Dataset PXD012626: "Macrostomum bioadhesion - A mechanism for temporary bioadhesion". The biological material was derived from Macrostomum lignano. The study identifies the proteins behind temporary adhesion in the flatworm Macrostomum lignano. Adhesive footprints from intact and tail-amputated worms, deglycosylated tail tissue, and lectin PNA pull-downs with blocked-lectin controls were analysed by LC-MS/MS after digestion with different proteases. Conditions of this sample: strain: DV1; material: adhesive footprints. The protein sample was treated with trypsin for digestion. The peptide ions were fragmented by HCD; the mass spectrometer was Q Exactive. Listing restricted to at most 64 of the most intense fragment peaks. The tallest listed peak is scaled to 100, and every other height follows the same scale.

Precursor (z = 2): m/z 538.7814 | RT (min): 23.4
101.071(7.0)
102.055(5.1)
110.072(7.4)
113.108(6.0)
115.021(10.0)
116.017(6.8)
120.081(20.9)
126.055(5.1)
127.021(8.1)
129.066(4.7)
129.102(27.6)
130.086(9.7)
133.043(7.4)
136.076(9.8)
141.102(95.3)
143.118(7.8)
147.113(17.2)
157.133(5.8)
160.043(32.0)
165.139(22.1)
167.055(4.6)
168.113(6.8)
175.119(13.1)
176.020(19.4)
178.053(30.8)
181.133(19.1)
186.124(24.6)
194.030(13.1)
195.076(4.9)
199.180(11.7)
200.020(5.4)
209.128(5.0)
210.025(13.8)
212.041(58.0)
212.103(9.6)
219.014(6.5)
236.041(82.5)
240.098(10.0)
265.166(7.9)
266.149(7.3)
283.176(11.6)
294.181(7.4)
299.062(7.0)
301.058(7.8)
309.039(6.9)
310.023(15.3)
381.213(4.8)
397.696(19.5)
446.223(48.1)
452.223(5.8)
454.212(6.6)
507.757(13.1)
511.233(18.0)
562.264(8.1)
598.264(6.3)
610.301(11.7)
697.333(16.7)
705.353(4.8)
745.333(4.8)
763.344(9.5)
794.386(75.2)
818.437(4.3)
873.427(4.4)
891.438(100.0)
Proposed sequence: [+57.0215]-KPPSVGC[+57.0215]FK [85%] / K[+57.0215]PPSVGC[+57.0215]FK [5%]
Intensity explained: 42% | Measured neutral mass: 1075.548 Da | Order taken from the database: none
Identified fragments, taking the likeliest candidate:
  891.438 y8
  794.386 y7
  446.223 y8^2+
  129.102 y1-H2O
  186.124 b1
  120.081 F immonium
  397.696 y7^2+
  511.233 y4
  147.113 y1
  697.333 y6
  610.301 y5
  283.176 b2
  130.086 y1-NH3
  265.166 b2-H2O
  294.181 y2
  133.043 C(cam) immonium
  266.149 b2-NH3
  454.212 y3
  598.264 internal-PPSVGC[+57.0215]
  381.213 internal-PPSV
  873.427 y8-H2O